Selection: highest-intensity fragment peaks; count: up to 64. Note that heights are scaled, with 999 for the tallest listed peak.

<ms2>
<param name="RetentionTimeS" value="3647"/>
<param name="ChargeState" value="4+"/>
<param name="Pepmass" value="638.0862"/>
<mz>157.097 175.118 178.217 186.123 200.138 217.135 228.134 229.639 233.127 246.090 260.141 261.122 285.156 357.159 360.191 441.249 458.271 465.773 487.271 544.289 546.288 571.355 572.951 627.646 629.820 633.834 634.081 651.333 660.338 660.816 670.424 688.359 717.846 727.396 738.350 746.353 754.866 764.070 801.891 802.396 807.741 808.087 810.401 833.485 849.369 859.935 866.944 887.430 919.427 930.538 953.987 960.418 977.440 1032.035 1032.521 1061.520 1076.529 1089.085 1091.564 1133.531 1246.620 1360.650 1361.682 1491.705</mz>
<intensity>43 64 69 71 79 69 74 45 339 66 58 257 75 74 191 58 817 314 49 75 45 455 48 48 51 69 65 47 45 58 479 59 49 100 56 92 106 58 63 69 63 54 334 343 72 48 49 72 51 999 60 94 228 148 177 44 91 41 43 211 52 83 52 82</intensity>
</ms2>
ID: KMNLGVGAYRDDNGKPYVLPSVR - 0.99
Calculated monoisotopic mass: 2548.3220 Da
Precursor mass error: -2.5 ppm
Bonds covered: 14 of 22
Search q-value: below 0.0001
Species: Homo sapiens
Stretches of unproven order: N3-L4, G7-D12, P20-V22
Peak labels: 157.097 is internal GV; 175.118 is y_1; 186.123 is internal GK; 200.138 is internal NL-CO; 228.134 is internal NL; 229.639 is y_4++; 233.127 is internal PY-CO; 246.090 is internal MN; 260.141 is b_2; 261.122 is internal PY; 285.156 is internal NLG; 357.159 is b_3-NH3; 360.191 is internal PYV; 441.249 is y_4-NH3; 458.271 is y_4; 465.773 is y_8++; 487.271 is b_4; 544.289 is b_5; 571.355 is y_5; 572.951 is b_16+++; 633.834 is parent-NH3++++; 634.081 is parent-NH3++++ M+1; 660.338 is b_18+++; 660.816 is b_12++; 670.424 is y_6; 688.359 is y_19+++; 717.846 is b_13++; 746.353 is b_14++; 764.070 is y_21+++; 801.891 is b_15-NH3++; 802.396 is b_15-NH3++ M+1; 807.741 is y_22+++; 810.401 is b_15++; 833.485 is y_7; 930.538 is y_8; 953.987 is y_17++; 1032.035 is y_19++; 1491.705 is b_14

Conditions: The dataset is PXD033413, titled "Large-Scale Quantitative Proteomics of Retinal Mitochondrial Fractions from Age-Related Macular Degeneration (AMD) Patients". The analysed material came from Homo sapiens. The protease here was trypsin. Acquired on Orbitrap Fusion Lumos.